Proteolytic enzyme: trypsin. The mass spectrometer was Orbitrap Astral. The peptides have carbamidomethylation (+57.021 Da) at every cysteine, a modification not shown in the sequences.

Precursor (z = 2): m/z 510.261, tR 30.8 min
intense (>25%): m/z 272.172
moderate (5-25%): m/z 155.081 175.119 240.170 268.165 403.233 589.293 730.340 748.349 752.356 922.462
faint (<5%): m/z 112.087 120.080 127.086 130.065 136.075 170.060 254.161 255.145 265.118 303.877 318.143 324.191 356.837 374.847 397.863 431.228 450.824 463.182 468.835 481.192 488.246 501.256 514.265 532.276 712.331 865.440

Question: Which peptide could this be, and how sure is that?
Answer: PGIYTTDPR
ID confidence: secure

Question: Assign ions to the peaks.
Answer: 175.119 is y1, 272.172 is y2, 488.246 is y4, 589.293 is y5, 752.356 is y6, 865.440 is y7, 922.462 is y8, 155.081 is b2, 268.165 is b3, 431.228 is b4, 532.276 is b5, 748.349 is b7, 254.161 is y2-H2O, 255.145 is y2-NH3, 514.265 is b5-H2O, 730.340 is b7-H2O, 127.086 is a2, 240.170 is a3, 403.233 is a4, 501.256 is precursor-H2O(2+), 265.118 is int(YT), 481.192 is int(YTTD), 112.087 is immonium R-NH3, 136.075 is immonium Y

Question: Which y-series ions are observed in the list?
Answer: y1, y2, y4, y5, y6, y7 and y8.

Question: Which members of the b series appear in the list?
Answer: b2, b3, b4, b5 and b7.